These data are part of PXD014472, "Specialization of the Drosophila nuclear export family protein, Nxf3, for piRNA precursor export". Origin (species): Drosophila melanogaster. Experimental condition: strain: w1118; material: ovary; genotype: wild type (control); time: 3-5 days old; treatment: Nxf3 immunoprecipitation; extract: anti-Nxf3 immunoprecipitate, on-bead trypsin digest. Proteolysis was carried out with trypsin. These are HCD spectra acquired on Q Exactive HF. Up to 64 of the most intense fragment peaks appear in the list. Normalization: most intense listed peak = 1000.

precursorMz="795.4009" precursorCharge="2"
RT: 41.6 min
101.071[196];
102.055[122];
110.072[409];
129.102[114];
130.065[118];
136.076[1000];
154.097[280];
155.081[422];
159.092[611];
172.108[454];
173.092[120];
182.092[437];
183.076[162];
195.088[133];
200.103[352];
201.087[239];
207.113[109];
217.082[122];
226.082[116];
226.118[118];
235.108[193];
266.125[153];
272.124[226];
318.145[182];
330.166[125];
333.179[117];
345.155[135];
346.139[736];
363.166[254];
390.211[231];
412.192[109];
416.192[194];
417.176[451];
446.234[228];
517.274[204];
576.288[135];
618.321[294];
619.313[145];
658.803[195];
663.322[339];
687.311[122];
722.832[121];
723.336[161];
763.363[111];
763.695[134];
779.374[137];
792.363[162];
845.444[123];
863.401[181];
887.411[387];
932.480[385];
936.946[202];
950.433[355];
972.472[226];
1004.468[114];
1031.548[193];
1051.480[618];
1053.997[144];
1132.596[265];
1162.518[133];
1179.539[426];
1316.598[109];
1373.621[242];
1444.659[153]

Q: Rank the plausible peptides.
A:
1. EAAWTVSNITAGNQK (prob. 99%)

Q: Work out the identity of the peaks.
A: [(446.234, "y4"), (517.274, "y5"), (618.321, "y6"), (845.444, "y8"), (932.480, "y9"), (1031.548, "y10"), (1132.596, "y11"), (201.087, "b2"), (272.124, "b3"), (972.472, "b9"), (129.102, "y1-H2O"), (183.076, "b2-H2O"), (102.055, "a1"), (173.092, "a2"), (101.071, "immonium Q"), (159.092, "immonium W")]

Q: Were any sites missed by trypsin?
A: Zero missed sites.

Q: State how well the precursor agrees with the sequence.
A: That is an error of +1.7 ppm, since the calculated m/z is 795.3995.

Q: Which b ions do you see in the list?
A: b2, b3 and b9.